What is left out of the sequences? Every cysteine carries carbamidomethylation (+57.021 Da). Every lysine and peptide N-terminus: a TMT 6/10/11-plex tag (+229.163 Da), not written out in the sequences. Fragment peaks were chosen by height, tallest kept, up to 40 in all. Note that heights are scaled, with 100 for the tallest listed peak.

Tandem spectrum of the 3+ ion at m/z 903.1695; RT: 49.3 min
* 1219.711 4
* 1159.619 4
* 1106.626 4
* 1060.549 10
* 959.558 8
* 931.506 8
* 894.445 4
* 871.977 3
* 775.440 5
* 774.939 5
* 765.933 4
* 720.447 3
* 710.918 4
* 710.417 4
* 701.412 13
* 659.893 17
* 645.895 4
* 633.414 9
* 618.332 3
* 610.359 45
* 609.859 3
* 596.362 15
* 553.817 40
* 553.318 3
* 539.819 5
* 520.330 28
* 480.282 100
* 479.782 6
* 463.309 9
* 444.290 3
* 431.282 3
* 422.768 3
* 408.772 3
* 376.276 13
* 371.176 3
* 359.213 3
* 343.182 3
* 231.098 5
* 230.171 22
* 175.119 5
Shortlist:
  EKGADFLVTEVEN(-nh3)GGSLGSK	70%
Fragment annotation: 230.171 intact tag, 231.098 int TE, 359.213 b1, 376.276 y1, 422.768 b4++, 463.309 y2, 480.282 b5++, 520.330 y3, 553.817 b6++, 610.359 b7++, 633.414 y4, 659.893 b8++, 701.412 b9-H2O++, 710.417 b9++, 710.918 b9++ 13C, 720.447 y5, 765.933 b10-H2O++, 774.939 b10++, 775.440 b10++ 13C, 931.506 y8, 959.558 b5, 1060.549 y9, 1106.626 b6, 1159.619 y10, 1219.711 b7

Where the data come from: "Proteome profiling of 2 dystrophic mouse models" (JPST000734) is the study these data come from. The sample analysed here came from Mus musculus. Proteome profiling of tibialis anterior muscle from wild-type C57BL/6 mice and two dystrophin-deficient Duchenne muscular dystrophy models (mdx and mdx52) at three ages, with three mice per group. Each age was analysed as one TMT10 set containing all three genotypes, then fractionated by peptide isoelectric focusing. Experimental condition: strain: C57BL/6 background; material: tibialis anterior muscle; health: mixed: healthy and Duchenne muscular dystrophy models; time: 80 weeks of age; multiplexed genotypes: wild type, mdx, mdx52 (3 mice each); fraction: IEF fraction 41. Proteins were subjected to digestion with trypsin. The fragmentation method was HCD, and the measurements were made on Q Exactive.